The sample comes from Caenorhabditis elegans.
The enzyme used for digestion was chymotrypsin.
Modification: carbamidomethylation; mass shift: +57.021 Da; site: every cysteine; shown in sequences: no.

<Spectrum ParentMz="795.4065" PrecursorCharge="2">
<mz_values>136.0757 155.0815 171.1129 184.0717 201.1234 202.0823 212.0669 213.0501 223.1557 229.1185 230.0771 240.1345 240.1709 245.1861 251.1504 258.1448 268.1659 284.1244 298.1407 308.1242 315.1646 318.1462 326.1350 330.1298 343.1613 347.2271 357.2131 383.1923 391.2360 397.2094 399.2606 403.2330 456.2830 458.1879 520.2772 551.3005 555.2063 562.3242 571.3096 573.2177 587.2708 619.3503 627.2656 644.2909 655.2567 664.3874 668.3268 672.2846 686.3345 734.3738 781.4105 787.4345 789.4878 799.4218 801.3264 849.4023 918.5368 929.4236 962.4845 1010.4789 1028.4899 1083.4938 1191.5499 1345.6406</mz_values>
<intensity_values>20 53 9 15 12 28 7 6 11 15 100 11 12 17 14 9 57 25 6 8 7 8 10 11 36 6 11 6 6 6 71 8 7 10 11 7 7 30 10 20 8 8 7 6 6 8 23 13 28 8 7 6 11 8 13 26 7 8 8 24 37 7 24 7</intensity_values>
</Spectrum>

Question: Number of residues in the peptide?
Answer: Its length is 14 residues.

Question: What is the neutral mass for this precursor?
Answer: Evaluating 2 × (m/z − 1.00728) gives 1588.798 Da.

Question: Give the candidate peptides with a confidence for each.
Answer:
1. NDIDDVEKVYPGLL, probability 0.99

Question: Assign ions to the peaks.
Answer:
mz,ion
136.08,imm. Y
155.08,int(PG)
171.11,int(GL)
201.12,int(DI-CO)
202.08,a2
212.07,b2-H2O
213.05,b2-NH3
229.12,int(DI)
230.08,b2
240.13,int(EK-H2O)
245.19,y2
258.14,int(EK)
268.17,int(PGL)
315.16,a3
318.15,int(YPG)
326.14,b3-NH3
330.13,int(DDV)
343.16,b3
357.21,int(VEK)
391.24,int(KVY)
399.26,y4
456.28,int(VEKV)
458.19,b4
520.28,int(EKVY)
555.21,b5-H2O
562.32,y5
573.22,b5
587.27,b10-H2O^2+
644.29,a6
655.26,b6-NH3
672.28,b6
789.49,y7
801.33,b7
918.54,y8
929.42,b8
1010.48,b9-H2O
1028.49,b9
1191.55,b10
1345.64,b12